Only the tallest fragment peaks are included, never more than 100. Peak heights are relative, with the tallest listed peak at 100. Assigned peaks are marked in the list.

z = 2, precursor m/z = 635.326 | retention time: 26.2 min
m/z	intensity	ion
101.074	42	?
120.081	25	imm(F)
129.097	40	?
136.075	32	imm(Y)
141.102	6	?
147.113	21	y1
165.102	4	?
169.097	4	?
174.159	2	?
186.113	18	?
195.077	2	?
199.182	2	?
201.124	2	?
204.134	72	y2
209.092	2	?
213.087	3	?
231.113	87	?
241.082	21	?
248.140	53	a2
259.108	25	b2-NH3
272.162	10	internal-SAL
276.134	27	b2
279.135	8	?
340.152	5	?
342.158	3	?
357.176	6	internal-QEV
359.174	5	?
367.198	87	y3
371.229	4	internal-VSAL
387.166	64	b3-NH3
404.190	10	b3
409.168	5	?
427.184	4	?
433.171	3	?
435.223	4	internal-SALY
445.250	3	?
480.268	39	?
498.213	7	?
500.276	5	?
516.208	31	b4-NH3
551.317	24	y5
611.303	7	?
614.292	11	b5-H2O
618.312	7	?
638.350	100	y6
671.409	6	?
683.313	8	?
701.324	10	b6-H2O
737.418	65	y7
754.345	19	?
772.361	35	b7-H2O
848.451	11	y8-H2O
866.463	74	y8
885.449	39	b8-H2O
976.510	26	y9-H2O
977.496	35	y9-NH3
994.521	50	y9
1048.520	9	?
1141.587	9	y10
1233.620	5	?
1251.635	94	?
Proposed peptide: QFQEVSALYGK
Match confidence: 99%
Modified residues: none | Formula: C58H88N14O18 | Monoisotopic mass: 1268.6401 Da | Bond coverage: 9 of 10 | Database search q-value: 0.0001 | Order not fixed by the main ion series: A7-L8

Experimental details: The proteins had been digested by trypsin.